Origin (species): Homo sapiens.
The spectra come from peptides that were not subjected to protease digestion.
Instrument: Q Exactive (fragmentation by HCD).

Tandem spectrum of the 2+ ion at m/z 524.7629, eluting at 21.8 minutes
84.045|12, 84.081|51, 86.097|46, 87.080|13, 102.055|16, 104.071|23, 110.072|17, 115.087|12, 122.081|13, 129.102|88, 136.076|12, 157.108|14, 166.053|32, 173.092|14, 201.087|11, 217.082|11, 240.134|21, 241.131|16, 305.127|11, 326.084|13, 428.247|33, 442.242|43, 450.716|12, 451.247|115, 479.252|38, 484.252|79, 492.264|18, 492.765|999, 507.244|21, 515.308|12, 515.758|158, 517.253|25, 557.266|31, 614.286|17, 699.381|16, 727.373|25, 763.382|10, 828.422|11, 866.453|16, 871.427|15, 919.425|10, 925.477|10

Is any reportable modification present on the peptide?
Modified: yes (oxidation on M9).

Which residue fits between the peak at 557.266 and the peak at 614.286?
Difference 57.020, in line with glycine (G) (residue mass 57.021).

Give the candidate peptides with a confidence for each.
REAAEGLRM[Oxidation] (high)

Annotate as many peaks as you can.
492.765 -> parent-CH4SO^2; 515.758 -> parent-H2O^2; 86.097 -> imm(L/I); 442.242 -> b8^2; 166.053 -> y1; 557.266 -> b5; 727.373 -> b7; 492.264 -> y4; 614.286 -> b6; 699.381 -> a7; 102.055 -> imm(E); 866.453 -> b8-NH3; 84.045 -> imm(E-H2O); 305.127 -> y2-NH3; 828.422 -> y8-CH4SO; 763.382 -> y7